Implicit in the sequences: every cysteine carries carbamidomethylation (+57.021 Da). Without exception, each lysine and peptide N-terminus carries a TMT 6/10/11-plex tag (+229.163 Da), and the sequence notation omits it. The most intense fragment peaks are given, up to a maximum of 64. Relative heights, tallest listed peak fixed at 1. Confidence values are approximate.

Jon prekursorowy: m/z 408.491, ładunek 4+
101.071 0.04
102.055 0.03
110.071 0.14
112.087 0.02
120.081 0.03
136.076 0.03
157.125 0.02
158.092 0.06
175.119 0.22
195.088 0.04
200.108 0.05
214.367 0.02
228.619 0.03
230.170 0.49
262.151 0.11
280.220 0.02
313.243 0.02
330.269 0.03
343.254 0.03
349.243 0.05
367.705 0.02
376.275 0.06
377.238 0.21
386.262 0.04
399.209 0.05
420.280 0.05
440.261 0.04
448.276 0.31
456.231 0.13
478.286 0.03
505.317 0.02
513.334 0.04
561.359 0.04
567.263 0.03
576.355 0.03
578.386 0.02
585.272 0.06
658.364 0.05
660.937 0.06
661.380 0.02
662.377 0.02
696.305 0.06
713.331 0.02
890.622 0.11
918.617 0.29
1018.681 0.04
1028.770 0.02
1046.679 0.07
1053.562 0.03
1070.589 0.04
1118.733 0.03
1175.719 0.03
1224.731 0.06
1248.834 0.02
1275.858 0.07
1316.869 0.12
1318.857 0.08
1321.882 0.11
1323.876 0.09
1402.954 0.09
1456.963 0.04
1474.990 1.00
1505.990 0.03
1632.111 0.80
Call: FALKQEGHSR
Reliability: 0.99
Theoretical neutral mass: 1629.9357 Da
Bonds covered: 9 of 9
Observed mass: 1629.935 Da
Fragment assignments: immonium Q = 101.071, immonium E = 102.055, immonium H = 110.071, immonium R-NH3 = 112.087, immonium F = 120.081, y1-NH3+ = 158.092, y1+ = 175.119, y3++ = 200.108, y4++ = 228.619, whole tag = 230.170, y2+ = 262.151, a1+ = 349.243, b1+ = 377.238, y3+ = 399.209, a2+ = 420.280, b2+ = 448.276, y4+ = 456.231, b3+ = 561.359, y5-H2O+ = 567.263, y5+ = 585.272, y6-NH3+ = 696.305, y6+ = 713.331, a4+ = 890.622, b4+ = 918.617, a5+ = 1018.681, b5+ = 1046.679, y7-NH3+ = 1053.562, y7+ = 1070.589, b6+ = 1175.719

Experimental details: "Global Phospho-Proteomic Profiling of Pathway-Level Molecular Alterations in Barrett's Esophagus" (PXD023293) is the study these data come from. The specimen is from Homo sapiens. The protein sample was treated with trypsin for digestion. MS instrument: Q Exactive HF-X. The peak lists were processed by MaxQuant, which moves fragments of known charge to their 1+ m/z.